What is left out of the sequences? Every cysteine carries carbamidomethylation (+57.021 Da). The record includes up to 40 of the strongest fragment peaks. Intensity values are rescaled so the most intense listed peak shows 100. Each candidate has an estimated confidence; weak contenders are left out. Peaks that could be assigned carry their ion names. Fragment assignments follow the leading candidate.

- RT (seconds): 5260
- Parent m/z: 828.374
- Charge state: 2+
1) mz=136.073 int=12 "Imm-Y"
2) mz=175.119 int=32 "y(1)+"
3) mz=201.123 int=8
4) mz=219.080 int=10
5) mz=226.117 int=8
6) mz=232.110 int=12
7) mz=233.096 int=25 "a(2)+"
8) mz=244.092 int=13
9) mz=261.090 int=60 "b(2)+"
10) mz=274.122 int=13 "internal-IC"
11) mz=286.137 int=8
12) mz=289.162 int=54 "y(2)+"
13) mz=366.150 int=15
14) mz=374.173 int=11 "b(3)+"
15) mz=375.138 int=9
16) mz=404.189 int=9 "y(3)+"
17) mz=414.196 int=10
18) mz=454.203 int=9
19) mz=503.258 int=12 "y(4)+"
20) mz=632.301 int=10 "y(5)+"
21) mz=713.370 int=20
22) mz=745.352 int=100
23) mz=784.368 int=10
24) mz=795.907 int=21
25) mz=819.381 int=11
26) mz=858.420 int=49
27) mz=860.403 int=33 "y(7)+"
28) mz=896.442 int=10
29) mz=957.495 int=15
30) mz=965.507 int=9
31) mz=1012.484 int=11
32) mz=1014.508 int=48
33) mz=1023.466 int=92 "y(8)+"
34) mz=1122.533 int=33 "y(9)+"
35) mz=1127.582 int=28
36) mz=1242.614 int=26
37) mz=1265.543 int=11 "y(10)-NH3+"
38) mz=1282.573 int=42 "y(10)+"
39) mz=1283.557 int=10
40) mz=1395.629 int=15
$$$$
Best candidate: MEICVYDLEVDNR (99%)
Modifications: only the fixed ones
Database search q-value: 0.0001
Measured neutral mass: 1654.733 Da
Order taken from the database: M1-E2, D7-L8

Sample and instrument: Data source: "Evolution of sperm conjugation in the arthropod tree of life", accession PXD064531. Recorded for this sample: organism: Cuerna striata; material: spermatostyles (pooled from several males); extract: SDS-PAGE gel slice, in-gel tryptic digest; fraction: gel slice 3. For digestion, trypsin was used. Spectrometer: Orbitrap Fusion Lumos.